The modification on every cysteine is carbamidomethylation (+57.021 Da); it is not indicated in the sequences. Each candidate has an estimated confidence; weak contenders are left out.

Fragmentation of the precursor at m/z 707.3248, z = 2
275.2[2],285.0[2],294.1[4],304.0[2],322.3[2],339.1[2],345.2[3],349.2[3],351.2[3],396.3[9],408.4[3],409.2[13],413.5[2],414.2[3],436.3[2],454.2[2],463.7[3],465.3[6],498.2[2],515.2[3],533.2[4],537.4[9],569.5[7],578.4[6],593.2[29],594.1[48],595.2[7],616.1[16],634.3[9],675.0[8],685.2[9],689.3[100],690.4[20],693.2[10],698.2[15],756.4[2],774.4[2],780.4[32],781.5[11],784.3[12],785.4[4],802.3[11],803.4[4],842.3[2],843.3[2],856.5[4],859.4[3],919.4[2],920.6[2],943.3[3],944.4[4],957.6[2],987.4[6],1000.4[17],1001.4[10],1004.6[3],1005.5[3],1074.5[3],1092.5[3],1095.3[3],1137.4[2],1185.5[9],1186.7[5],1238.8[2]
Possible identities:
1. [+42.0106]-SVGQGYSVGQSM[+15.9949]R, likely
Assigned peaks:
y3 +SM[+15.9949]R 409.2
y4 +Q 537.4
y5 +G 594.1
y6 +V 693.2
y7 +S 780.4
y8 +Y 943.3
y9 +G 1000.4
y11 +GQ 1185.5
y11²⁺ 593.2
b4 414.2
b6 +GY 634.3
b11 1092.5
b4-H2O 396.3
b5-NH3 454.2
b6-H2O 616.1
b8-H2O 802.3
b9-H2O 859.4
b10-H2O 987.4
b11-H2O 1074.5
parent-H2O²⁺ 698.2
y5+i 595.2
y7+i 781.5
y9+i 1001.4

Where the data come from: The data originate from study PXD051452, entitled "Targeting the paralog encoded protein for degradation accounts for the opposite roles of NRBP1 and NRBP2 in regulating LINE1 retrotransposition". Sample: Homo sapiens. Recorded for this sample: strain: MCF-7; material: cells; extract: immunoprecipitate, in-gel trypsin digest. The protease here was trypsin. MS2 resolution: low (0.5 m/z tolerance).